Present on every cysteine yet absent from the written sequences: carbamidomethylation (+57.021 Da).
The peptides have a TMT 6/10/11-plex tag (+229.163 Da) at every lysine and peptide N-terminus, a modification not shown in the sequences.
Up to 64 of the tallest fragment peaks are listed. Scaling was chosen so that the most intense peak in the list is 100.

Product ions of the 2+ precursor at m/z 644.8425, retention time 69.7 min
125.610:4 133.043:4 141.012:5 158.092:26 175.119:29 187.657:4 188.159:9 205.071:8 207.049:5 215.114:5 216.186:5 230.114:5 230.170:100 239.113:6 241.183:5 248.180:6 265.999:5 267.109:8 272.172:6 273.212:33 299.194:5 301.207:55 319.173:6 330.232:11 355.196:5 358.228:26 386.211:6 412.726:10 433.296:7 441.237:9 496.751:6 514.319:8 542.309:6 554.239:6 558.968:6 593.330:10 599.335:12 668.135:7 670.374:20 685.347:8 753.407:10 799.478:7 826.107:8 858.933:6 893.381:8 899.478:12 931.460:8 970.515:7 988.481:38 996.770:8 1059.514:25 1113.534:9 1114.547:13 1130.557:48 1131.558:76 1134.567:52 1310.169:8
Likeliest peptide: AGPSGATAGASGR 0.99
Mods: only the fixed ones; Theoretical neutral mass: 1287.6734 Da; Share of listed intensity explained: 49%; Bonds covered: 8 of 12; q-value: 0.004; Species: Homo sapiens; Observed mass: 1287.670 Da
Peak annotations: 158.092: y1-NH3; 175.119: y1; 215.114: y2-NH3; 230.114: GAT internal; 230.170: cleaved tag; 273.212: a1; 301.207: b1; 319.173: y3; 330.232: a2; 358.228: b2; 514.319: a4; 542.309: b4; 599.335: b5; 670.374: b6; 753.407: b7-H2O; 899.478: b9; 931.460: y11; 970.515: b10; 988.481: y12

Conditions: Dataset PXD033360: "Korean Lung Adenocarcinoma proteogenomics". The sample analysed here came from Homo sapiens. Proteins were proteolysed with trypsin. Fragmentation: HCD; instrument: Q Exactive.